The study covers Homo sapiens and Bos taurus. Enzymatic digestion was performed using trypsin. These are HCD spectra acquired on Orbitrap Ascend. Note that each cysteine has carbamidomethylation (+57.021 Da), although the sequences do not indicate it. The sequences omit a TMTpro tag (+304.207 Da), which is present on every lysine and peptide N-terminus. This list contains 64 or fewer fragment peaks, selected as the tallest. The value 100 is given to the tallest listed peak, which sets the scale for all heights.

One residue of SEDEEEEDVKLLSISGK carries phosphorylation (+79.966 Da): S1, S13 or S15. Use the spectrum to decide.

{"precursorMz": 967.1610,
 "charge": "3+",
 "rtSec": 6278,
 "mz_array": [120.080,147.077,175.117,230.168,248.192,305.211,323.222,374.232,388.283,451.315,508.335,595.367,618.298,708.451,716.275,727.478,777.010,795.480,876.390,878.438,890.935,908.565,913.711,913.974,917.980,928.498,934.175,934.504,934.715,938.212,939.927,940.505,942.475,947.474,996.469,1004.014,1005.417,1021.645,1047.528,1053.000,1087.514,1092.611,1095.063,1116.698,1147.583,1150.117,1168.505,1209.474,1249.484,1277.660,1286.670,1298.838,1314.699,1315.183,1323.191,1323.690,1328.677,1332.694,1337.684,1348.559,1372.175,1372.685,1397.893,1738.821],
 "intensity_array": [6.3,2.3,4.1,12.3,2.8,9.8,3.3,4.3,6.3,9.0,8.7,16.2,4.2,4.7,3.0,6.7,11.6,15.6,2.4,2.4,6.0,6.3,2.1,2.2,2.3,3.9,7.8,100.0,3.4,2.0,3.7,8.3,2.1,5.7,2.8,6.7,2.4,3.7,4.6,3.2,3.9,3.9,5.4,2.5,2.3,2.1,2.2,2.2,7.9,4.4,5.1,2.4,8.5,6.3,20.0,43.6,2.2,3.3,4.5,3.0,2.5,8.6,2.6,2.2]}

The evidence from y8^2 at 727.478, y9^2 at 777.010 and y5 at 795.480 fits S1 and not S13. y3 at 595.367, y9^2 at 777.010 and y5 at 795.480 can be matched with the modification on S1, but not with it on S15. It sits on S1: S(+79.97)EDEEEEDVKLLSISGK.

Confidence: near certain
Peaks accounted for: 305.21 -> intact tag | 451.32 -> y1 | 508.34 -> y2 | 595.37 -> y3 | 618.30 -> b3-H3PO4 | 708.45 -> y4 | 716.28 -> b3 | 727.48 -> y8^2 | 777.01 -> y9^2 | 795.48 -> y5 | 876.39 -> b5-H3PO4 | 890.94 -> b10-H3PO4^2 | 908.57 -> y6 | 934.50 -> precursor-H3PO4^3 | 939.93 -> b10^2 | 947.47 -> b11-H3PO4^2 | 996.47 -> b11^2 | 1004.01 -> b12-H3PO4^2 | 1005.42 -> b6-H3PO4 | 1021.65 -> y7 | 1047.53 -> b13-H3PO4^2 | 1053.00 -> b12^2 | 1087.51 -> b13-H2O^2 | 1092.61 -> y14^2 | 1147.58 -> b15-H3PO4^2 | 1150.12 -> y15^2 | 1249.48 -> b8-H3PO4 | 1348.56 -> b9-H3PO4